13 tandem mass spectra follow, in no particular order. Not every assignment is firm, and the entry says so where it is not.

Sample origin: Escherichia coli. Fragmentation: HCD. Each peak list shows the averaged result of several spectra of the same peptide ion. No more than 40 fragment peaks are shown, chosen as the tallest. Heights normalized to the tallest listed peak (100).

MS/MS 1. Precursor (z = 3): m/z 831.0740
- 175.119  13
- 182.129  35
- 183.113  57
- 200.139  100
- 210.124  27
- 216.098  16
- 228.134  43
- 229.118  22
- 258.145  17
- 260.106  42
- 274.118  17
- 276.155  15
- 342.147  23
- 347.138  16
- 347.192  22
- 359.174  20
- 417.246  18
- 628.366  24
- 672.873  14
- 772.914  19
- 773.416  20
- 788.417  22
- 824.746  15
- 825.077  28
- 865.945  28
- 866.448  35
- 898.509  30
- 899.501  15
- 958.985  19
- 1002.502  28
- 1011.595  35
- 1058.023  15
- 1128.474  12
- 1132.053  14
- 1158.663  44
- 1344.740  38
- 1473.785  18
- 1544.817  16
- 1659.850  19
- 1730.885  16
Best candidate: QVMQ(+0.98)SWADAEWFLNRPALAEK [70%] or Q(+0.98)VMQSWADAEWFLNRPALAEK [25%]
Source protein: Aconitate hydratase B (acnB, P36683) | Protein positions: 145-165
Ions assigned (best match): 276.155 is y2; 347.192 is y3; 628.366 is y6; 898.509 is y8; 1011.595 is y9; 1158.663 is y10; 1344.740 is y11; 672.873 is y11++; 1473.785 is y12; 1544.817 is y13; 772.914 is y13++; 1659.850 is y14; 1730.885 is y15; 865.945 is y15++; 958.985 is y16++; 1002.502 is y17++; 228.134 is b2; 359.174 is b3; 258.145 is y2-H2O; 1058.023 is y18-H2O++; 210.124 is b2-H2O; 342.147 is b3-NH3; 200.139 is a2; 825.077 is precursor-H2O+++; 274.118 is internal SW; 773.416 is y13++ 13C; 866.448 is y15++ 13C; 899.501 is y8 13C

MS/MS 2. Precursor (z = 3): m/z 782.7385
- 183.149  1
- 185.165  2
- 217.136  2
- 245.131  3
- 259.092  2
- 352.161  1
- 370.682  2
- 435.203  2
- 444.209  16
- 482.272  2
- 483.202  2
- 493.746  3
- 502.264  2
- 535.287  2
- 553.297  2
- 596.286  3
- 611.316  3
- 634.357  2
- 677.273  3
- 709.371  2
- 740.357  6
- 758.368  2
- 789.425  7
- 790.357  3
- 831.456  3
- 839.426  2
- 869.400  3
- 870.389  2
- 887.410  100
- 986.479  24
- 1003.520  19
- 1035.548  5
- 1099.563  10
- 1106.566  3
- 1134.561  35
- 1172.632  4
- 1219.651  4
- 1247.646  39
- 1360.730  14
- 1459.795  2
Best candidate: Q(-17.03)LINTVHVDMLIVPLRDEEE [99%]
Molecular formula: C103H168N26O34S | Calculated mass: 2345.1937 Da | Source protein: Universal stress protein A (uspA, P0AED0) | Protein positions: 125-144 | Residues the ladder does not order: Q1-T5, V6-H7, V8-D9, R16-E18
Ions assigned: 677.273 is y5; 790.357 is y6; 887.410 is y7; 444.209 is y7++; 986.479 is y8; 493.746 is y8++; 1099.563 is y9; 553.297 is b5; 789.425 is b7; 1003.520 is b9; 502.264 is b9++; 1134.561 is b10; 1247.646 is b11; 1360.730 is b12; 1459.795 is b13; 1035.548 is b18++; 259.092 is y2-H2O; 869.400 is y7-H2O; 870.389 is y7-NH3; 435.203 is y7-H2O++; 535.287 is b5-H2O; 634.357 is b6-H2O; 1106.566 is a10; 1219.651 is a11; 217.136 is internal ML-CO; 245.131 is internal ML; 352.161 is internal HVD; 482.272 is internal PLRD; 483.202 is internal HVDM; 611.316 is internal PLRDE; 740.357 is internal PLRDEE

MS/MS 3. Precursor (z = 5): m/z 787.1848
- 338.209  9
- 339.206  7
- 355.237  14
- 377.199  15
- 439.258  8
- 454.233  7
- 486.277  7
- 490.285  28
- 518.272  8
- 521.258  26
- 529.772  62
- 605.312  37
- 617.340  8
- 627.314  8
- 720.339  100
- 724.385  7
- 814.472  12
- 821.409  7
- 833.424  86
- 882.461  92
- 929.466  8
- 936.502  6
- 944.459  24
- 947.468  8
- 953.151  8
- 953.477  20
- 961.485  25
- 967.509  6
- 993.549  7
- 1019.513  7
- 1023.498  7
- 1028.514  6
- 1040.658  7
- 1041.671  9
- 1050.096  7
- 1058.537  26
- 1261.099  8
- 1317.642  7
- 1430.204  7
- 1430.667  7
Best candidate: Q(-17.03)LLTDNM(+15.99)DILHAMKDALMKYETIDAPQIDDLMAR [40%] or Q(-17.03)LLTDNMDILHAMKDALM(+15.99)KYETIDAPQIDDLMAR [30%] or Q(-17.03)LLTDNMDILHAM(+15.99)KDALMKYETIDAPQIDDLMAR [20%]
Source protein: ATP-dependent zinc metalloprotease FtsH (ftsH, P0AAI3) | Protein positions: 562-595
Ions assigned (best match): 377.199 is y3; 490.285 is y4; 605.312 is y5; 720.339 is y6; 833.424 is y7; 961.485 is y8; 1058.537 is y9; 529.772 is y9++; 338.209 is b3; 439.258 is b4; 944.459 is y8-NH3; 521.258 is y9-NH3++; 339.206 is internal PQI; 454.233 is internal PQID

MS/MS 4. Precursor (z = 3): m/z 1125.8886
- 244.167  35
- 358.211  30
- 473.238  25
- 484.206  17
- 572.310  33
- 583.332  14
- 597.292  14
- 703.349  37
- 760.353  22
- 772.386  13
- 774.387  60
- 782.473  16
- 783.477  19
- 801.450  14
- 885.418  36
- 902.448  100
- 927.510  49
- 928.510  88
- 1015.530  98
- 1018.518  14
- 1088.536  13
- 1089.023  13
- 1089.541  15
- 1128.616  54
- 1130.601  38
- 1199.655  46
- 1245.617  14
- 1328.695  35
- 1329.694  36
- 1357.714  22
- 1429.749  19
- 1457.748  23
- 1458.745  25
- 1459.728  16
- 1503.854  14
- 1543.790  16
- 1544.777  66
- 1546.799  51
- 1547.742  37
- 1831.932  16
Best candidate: Q(-17.03)KEDLYKELN(+0.98)LADSSLSEEALIQAMVDNPK [99%]
Molecular formula: C146H235N35O54S | Calculated mass: 3374.6439 Da | Source protein: Uncharacterized protein YfgD (yfgD, P76569) | Protein positions: 63-92 | Residues the ladder does not order: Q1-D4, K7-N10, L11-A12, S14-L16, P29-K30
Ions assigned: 244.167 is y2; 358.211 is y3; 473.238 is y4; 572.310 is y5; 703.349 is y6; 774.387 is y7; 902.448 is y8; 1015.530 is y9; 1128.616 is y10; 1199.655 is y11; 1328.695 is y12; 1457.748 is y13; 484.206 is b4; 597.292 is b5; 760.353 is b6; 1245.617 is b10; 1429.749 is b12; 1544.777 is b13; 1831.932 is b16; 1089.023 is b19++; 885.418 is y8-NH3; 1089.541 is b19++ 13C; 1329.694 is y12 13C; 1458.745 is y13 13C; 1459.728 is y13 13C2

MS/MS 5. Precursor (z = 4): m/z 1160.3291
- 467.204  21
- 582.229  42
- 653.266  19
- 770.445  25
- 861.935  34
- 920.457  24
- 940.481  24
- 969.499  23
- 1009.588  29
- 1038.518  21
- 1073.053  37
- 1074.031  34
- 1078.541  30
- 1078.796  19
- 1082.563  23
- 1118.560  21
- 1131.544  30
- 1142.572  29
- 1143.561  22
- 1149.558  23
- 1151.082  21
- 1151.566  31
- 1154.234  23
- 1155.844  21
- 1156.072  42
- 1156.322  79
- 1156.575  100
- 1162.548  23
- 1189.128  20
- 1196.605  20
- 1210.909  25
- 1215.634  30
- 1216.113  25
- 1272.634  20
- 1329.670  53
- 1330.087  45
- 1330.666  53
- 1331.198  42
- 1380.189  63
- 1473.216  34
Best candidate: Q(-17.03)AFHDASFMLRPAHQQQVADILRDPEASENDKYVALQFLR [60%] or something else [40%]
Ions assigned: 1009.588 is y8; 940.481 is y16++; 1189.128 is y20++; 467.204 is b4; 582.229 is b5; 653.266 is b6; 1038.518 is b18++; 1074.031 is b19++; 1131.544 is b20++; 1380.189 is b24++; 920.457 is b24+++; 1155.844 is precursor-H2O++++; 1156.072 is precursor-NH3++++; 1156.322 is precursor-NH3++++ 13C; 1156.575 is precursor-NH3++++ 13C2

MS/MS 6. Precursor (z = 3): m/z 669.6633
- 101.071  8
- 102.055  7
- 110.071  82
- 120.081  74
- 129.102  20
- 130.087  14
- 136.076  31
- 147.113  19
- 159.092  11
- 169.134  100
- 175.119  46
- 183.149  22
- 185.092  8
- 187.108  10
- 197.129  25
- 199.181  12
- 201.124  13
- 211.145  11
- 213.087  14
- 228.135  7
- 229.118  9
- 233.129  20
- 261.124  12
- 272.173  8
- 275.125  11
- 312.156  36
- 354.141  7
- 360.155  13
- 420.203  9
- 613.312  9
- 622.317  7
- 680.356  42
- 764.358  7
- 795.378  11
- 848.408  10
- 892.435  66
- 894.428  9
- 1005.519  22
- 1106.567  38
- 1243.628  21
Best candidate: PVDVN(+0.98)THHTLPDFIMNR [99%]
Molecular formula: C88H135N25O27S | Calculated mass: 2005.9680 Da | Source protein: Aconitate hydratase B (acnB, P36683) | Protein positions: 451-467 | Residues the ladder does not order: P1-V2, V4-H7, F13-I14, M15-N16
Ions assigned: 175.119 is y1; 420.203 is y3; 680.356 is y5; 795.378 is y6; 892.435 is y7; 1005.519 is y8; 1106.567 is y9; 1243.628 is y10; 622.317 is y10++; 197.129 is b2; 312.156 is b3; 764.358 is b7; 613.312 is y10-H2O++; 169.134 is a2; 183.149 is internal LP-CO; 185.092 is internal PD-CO; 211.145 is internal LP; 213.087 is internal PD; 275.125 is internal HH; 354.141 is internal N(+0.98)TH; 360.155 is internal PDF; 110.071 is H immonium; 120.081 is F immonium

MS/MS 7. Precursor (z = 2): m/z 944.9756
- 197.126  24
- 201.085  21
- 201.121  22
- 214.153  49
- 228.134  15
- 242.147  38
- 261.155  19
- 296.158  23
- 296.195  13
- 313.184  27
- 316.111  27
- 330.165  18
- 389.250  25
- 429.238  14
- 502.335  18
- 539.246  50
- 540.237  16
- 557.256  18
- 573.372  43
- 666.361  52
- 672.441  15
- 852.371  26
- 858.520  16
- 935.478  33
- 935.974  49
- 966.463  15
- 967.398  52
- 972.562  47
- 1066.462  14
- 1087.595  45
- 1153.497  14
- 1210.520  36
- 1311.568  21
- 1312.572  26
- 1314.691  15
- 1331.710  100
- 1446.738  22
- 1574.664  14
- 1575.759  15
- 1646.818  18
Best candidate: Q(+0.98)LAEDPFN(+0.98)NWVALNKK [95%]
Molecular formula: C86H129N21O27 | Calculated mass: 1887.9367 Da | Source protein: Small ribosomal subunit protein bS1 (rpsA, P0AG67) | Protein positions: 435-450 | Residues the ladder does not order: Q1-L2, A3-E4, P6-F7, N14-K16
Ions assigned: 389.250 is y3; 502.335 is y4; 573.372 is y5; 672.441 is y6; 858.520 is y7; 972.562 is y8; 1087.595 is y9; 1331.710 is y11; 666.361 is y11++; 1446.738 is y12; 1646.818 is y14; 1314.691 is y11-NH3; 296.158 is b3-H2O; 935.974 is precursor-H2O++; 201.085 is internal AE; 228.134 is internal LN; 316.111 is internal AED

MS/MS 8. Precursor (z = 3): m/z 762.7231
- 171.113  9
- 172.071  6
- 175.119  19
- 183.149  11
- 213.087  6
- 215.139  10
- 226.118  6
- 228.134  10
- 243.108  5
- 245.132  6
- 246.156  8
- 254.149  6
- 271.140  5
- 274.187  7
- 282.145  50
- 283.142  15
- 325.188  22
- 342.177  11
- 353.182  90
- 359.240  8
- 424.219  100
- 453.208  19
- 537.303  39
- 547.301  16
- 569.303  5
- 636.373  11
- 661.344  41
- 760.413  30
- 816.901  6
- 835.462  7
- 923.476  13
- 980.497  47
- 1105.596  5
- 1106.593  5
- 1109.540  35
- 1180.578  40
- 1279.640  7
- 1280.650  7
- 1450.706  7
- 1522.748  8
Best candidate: Q(-17.03)VAAALVQAGN(+0.98)VAEGYVNGMLAR [99%]
Molecular formula: C99H160N28O32S | Calculated mass: 2285.1474 Da | Source protein: Multiphosphoryl transfer protein (fruB, P69811) | Protein positions: 24-46 | Residues the ladder does not order: Q1-A3, Q8-A9, G10-N11, G19-M20
Ions assigned: 175.119 is y1; 246.156 is y2; 359.240 is y3; 547.301 is y5; 661.344 is y6; 760.413 is y7; 923.476 is y8; 980.497 is y9; 1109.540 is y10; 1180.578 is y11; 1279.640 is y12; 282.145 is b3; 353.182 is b4; 424.219 is b5; 537.303 is b6; 636.373 is b7; 835.462 is b9; 1106.593 is b12; 816.901 is y16-H2O++; 254.149 is a3; 325.188 is a4; 171.113 is internal VA; 172.071 is internal NG; 228.134 is internal VQ; 245.132 is internal ML; 271.140 is internal VNG; 1280.650 is y12 13C

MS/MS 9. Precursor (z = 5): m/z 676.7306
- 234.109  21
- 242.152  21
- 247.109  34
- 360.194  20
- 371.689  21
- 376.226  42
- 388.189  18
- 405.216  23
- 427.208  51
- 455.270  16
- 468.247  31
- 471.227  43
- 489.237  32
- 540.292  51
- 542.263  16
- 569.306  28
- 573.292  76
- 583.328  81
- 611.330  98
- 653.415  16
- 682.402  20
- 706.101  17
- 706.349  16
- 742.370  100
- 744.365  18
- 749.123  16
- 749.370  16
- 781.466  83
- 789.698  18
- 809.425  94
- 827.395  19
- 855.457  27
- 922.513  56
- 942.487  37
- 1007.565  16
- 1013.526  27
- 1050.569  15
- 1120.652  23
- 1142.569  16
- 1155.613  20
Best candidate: Q(-17.03)YITALNIIHYMHDKYSYEASLMALHDR [90%]
Molecular formula: C153H227N39O44S2 | Calculated mass: 3378.6166 Da | Source protein: Formate acetyltransferase 1 (pflB, P09373) | Protein positions: 490-517 | Residues the ladder does not order: Q1-I3, A5-I8, I9-Y18, H26-R28
Ions assigned: 427.208 is y3; 540.292 is y4; 611.330 is y5; 742.370 is y6; 371.689 is y6++; 855.457 is y7; 942.487 is y8; 1013.526 is y9; 1142.569 is y10; 827.395 is y20+++; 388.189 is b3; 489.237 is b4; 471.227 is b4-H2O; 542.263 is b5-H2O; 247.109 is a2; 360.194 is a3

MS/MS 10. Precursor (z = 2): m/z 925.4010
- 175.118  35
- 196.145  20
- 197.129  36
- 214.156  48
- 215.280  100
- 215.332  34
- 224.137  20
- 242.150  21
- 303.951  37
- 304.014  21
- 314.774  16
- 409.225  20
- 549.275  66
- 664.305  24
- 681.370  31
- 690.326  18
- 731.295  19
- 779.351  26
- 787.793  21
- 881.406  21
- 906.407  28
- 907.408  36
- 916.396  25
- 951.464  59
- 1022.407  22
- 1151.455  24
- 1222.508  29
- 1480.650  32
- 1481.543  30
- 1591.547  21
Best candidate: QIQGNSAENEN(+0.98)N(+0.98)SWTR [55%] or QIQGNSAEN(+0.98)ENN(+0.98)SWTR [40%]
Source protein: Outer membrane porin C (ompC, P06996) | Protein positions: 80-95
Ions assigned (best match): 175.118 is y1; 549.275 is y4; 664.305 is y5; 779.351 is y6; 1022.407 is y8; 1151.455 is y9; 1222.508 is y10; 242.150 is b2; 224.137 is b2-H2O; 409.225 is b4-H2O; 214.156 is a2; 916.396 is precursor-H2O++

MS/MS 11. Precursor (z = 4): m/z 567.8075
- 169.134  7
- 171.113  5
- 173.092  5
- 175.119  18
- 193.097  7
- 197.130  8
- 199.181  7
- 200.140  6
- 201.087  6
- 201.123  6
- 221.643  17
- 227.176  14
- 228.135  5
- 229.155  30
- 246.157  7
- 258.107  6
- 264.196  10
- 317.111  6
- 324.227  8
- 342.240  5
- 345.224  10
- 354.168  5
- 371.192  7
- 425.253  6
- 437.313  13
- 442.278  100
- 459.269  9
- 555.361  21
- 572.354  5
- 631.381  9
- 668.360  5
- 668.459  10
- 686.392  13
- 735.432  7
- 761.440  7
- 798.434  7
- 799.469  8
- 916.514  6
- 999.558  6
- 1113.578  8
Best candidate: QELLTTLQN(+0.98)LSNDELLPVAR [70%] or QELLTTLQNLSN(+0.98)DELLPVAR [25%]
Source protein: Phosphoenolpyruvate carboxylase (ppc, P00864) | Protein positions: 54-73
Ions assigned (best match): 175.119 is y1; 246.157 is y2; 345.224 is y3; 442.278 is y4; 221.643 is y4++; 555.361 is y5; 668.459 is y6; 1113.578 is y10; 258.107 is b2; 371.192 is b3; 799.469 is b7; 425.253 is y4-NH3; 354.168 is b3-NH3; 668.360 is b6-H2O; 169.134 is internal PV-CO; 171.113 is internal VA; 197.130 is internal PV; 199.181 is internal LL-CO; 201.123 is internal LS; 227.176 is internal LL; 317.111 is internal SND; 324.227 is internal LLP

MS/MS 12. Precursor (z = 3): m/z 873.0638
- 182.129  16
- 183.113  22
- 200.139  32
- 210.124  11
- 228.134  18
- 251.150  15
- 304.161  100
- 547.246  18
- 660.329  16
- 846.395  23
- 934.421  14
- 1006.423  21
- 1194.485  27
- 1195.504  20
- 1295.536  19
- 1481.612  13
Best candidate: QVIDASHAEGKWTGMC(+57.02)GELAGDER [90%]
Molecular formula: C108H169N33O39S2 | Calculated mass: 2616.1697 Da | Source protein: Phosphoenolpyruvate-protein phosphotransferase (ptsI, P08839) | Protein positions: 487-510 | Residues the ladder does not order: Q1-V2, I3-K11, G14-M15, G17-E18, A20-D22, E23-R24
Ions assigned: 304.161 is y2; 547.246 is y5; 660.329 is y6; 846.395 is y8; 1006.423 is y9; 1194.485 is y11; 1295.536 is y12; 1481.612 is y13; 228.134 is b2; 210.124 is b2-H2O; 934.421 is b9-NH3; 200.139 is a2; 1195.504 is y11 13C

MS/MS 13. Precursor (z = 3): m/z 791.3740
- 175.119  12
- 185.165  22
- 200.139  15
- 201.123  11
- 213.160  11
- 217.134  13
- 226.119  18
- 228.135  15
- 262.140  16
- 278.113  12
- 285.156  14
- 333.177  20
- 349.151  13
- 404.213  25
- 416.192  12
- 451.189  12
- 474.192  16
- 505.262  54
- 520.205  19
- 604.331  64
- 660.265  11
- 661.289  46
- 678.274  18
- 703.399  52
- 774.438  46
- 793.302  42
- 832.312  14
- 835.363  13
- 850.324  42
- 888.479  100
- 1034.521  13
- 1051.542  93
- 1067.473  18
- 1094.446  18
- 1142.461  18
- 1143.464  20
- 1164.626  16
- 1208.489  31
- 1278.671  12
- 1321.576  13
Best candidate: PSTSM(+15.99)SADGPFNLYNAVVTAADK [99%]
Molecular formula: C102H158N26O37S | Calculated mass: 2371.1002 Da | Source protein: L-asparaginase 2 (ansB, P00805) | Protein positions: 139-161 | Residues the ladder does not order: P1-M5, S6-A7, P10-F11, D22-K23
Ions assigned: 262.140 is y2; 333.177 is y3; 404.213 is y4; 505.262 is y5; 604.331 is y6; 703.399 is y7; 774.438 is y8; 888.479 is y9; 1051.542 is y10; 1164.626 is y11; 1278.671 is y12; 520.205 is b5; 678.274 is b7; 793.302 is b8; 850.324 is b9; 1094.446 is b11; 1208.489 is b12; 1321.576 is b13; 1034.521 is y10-NH3; 660.265 is b7-H2O; 832.312 is b9-H2O; 200.139 is internal NL-CO; 201.123 is internal VT; 228.135 is internal NL; 278.113 is internal YN; 285.156 is internal NAV; 349.151 is internal YNA; 416.192 is internal GPFN